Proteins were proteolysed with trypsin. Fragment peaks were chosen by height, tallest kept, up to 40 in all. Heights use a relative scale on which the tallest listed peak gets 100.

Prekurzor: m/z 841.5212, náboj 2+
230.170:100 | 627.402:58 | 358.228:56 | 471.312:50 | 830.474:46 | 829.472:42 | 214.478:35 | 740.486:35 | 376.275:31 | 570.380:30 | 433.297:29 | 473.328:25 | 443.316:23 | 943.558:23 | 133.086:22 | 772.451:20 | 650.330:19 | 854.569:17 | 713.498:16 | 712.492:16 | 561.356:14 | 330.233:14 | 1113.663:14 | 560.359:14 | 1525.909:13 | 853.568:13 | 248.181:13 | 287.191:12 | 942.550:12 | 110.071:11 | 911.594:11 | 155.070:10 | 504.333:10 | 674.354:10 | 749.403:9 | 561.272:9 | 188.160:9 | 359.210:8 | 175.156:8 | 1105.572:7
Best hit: [TMT6plex]-GAIVGIIGPNGAGK[TMT6plex] (confidence 99%)
Monoisotopic mass: 1681.0292 Da; Precursor mass error: -0.8 ppm; Explained intensity: 62%; Cleavages seen: 12 of 13
Labelled peaks: [(376.28, "y1 +K[TMT6plex]"), (433.30, "y2 +G"), (504.33, "y3 +A"), (561.36, "y4 +G"), (772.45, "y6 +PN"), (829.47, "y7 +G"), (942.55, "y8 +I"), (287.19, "b1 +[TMT6plex]-G"), (358.23, "b2 +A"), (471.31, "b3 +I"), (570.38, "b4 +V"), (627.40, "b5 +G"), (740.49, "b6 +I"), (853.57, "b7 +I"), (330.23, "a2"), (443.32, "a3"), (712.49, "a6"), (230.17, "tag ion")]